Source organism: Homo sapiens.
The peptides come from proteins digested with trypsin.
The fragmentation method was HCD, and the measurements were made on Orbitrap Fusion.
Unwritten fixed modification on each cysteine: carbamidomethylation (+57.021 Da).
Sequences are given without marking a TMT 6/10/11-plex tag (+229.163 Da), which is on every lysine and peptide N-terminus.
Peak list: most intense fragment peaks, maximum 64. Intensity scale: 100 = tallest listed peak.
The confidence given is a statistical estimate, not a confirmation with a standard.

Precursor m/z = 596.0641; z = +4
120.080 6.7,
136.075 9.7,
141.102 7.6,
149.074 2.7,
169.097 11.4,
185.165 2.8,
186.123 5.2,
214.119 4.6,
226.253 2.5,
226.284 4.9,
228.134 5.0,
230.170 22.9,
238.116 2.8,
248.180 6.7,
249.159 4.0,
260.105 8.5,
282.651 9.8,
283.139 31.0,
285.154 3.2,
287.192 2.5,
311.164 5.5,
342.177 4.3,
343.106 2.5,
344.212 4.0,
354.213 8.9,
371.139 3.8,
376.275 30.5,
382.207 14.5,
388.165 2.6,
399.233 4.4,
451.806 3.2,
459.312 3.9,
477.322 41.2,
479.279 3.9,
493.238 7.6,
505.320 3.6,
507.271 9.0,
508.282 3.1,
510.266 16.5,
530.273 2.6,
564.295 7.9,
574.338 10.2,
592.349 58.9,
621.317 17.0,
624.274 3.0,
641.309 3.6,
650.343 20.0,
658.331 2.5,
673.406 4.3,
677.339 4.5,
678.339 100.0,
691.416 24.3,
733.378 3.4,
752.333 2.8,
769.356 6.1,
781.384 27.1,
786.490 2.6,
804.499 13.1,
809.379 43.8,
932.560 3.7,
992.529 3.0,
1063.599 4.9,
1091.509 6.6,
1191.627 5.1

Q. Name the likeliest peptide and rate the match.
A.
- GGYGGGMPANVQMQLVDTK [99%]

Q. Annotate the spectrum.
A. {"Y immonium": 136.075, "PA-CO internal": 141.102, "PA internal": 169.097, "NV-CO internal": 186.123, "NV internal": 214.119, "VQ internal": 228.134, "intact tag": 230.170, "QM internal": 260.105, "PAN internal": 283.139, "ANV internal": 285.154, "b1": 287.192, "NVQ internal": 342.177, "b2": 344.212, "y1": 376.275, "PANV internal": 382.207, "QMQ internal": 388.165, "y2-H2O": 459.312, "y2": 477.322, "a3": 479.279, "b3": 507.271, "PANVQ internal": 510.266, "b4": 564.295, "y3-H2O": 574.338, "y3": 592.349, "b5": 621.317, "PANVQM internal": 641.309, "a6": 650.343, "y4-H2O": 673.406, "b6": 678.339, "y4": 691.416, "a7": 781.384, "y5-H2O": 786.490, "y5": 804.499, "b7": 809.379, "y6": 932.560, "y7": 1063.599, "b10": 1091.509}

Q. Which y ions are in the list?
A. y1, y2, y3, y4, y5, y6 and y7.

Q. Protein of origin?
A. CDC42 small effector protein 2 (CDC42SE2, Q9NRR3), residues 64 to 82.

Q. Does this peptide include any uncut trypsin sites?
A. None were missed.

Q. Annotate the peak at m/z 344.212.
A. What appears at m/z 344.212 is b2, namely the first 2 residues (GG), charge 1+.